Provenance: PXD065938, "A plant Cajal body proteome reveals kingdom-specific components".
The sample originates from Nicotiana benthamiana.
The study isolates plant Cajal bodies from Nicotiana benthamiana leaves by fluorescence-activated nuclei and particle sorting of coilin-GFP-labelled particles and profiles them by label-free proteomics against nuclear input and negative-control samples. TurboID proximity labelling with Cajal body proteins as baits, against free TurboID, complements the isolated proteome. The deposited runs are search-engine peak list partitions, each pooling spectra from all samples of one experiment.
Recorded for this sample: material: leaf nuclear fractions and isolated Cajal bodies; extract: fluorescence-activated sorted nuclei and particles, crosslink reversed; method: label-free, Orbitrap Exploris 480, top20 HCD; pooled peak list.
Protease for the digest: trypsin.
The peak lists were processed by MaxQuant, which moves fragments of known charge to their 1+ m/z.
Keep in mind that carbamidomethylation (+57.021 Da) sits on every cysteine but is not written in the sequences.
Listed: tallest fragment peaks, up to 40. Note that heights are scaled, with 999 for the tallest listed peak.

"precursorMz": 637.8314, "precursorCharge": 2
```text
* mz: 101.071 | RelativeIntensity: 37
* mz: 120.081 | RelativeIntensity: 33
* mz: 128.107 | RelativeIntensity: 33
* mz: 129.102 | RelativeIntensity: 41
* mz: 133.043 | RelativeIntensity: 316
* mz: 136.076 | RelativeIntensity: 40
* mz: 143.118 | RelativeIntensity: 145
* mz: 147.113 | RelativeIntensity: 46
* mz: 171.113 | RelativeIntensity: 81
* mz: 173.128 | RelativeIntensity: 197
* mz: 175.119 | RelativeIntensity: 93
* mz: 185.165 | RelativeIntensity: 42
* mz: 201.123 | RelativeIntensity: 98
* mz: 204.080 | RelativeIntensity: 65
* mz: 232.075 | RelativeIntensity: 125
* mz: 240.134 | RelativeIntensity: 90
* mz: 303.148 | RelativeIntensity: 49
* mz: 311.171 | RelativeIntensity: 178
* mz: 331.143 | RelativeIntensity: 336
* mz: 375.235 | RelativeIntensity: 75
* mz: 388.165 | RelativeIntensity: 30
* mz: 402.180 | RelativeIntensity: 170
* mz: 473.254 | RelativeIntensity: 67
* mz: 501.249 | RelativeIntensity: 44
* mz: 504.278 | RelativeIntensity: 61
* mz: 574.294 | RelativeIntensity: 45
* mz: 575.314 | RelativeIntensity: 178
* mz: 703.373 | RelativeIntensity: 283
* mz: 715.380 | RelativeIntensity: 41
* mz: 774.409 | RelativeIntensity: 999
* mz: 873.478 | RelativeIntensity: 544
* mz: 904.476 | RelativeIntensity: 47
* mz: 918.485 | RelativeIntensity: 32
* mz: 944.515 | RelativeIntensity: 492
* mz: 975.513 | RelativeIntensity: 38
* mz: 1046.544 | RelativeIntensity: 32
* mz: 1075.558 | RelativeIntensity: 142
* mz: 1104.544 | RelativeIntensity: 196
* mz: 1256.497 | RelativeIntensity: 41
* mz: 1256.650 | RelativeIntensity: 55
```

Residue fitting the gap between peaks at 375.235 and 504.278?
It works out to 129.043, which fits glutamate (E) (residue mass 129.043).

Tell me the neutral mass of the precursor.
The value is 1273.648 Da, the product of (m/z − 1.00728) and 2.

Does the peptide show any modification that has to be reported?
None to report.

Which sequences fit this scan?
GLCAVAQAESLR, 99%

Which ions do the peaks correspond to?
- 774.409: y_7
- 873.478: y_8
- 944.515: y_9
- 331.143: b_3
- 133.043: C(cam) immonium
- 703.373: y_6
- 173.128: int(SL-CO)
- 1104.544: y_10
- 575.314: y_5
- 402.180: b_4
- 143.118: a_2
- 232.075: int(CA)
- 201.123: int(SL)
- 175.119: y_1
- 171.113: b_2
- 375.235: y_3
- 473.254: a_5
- 204.080: int(CA-CO)
- 504.278: y_4
- 303.148: a_3
- 501.249: b_5
- 101.071: Q immonium

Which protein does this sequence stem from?
40S ribosomal protein S3-2-like (LOC104226711, A0A1U7WQT4, Nicotiana sylvestris), residues 98 to 109; it is shared, with other genes numbering 4.

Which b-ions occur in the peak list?
b2, b3, b4 and b5.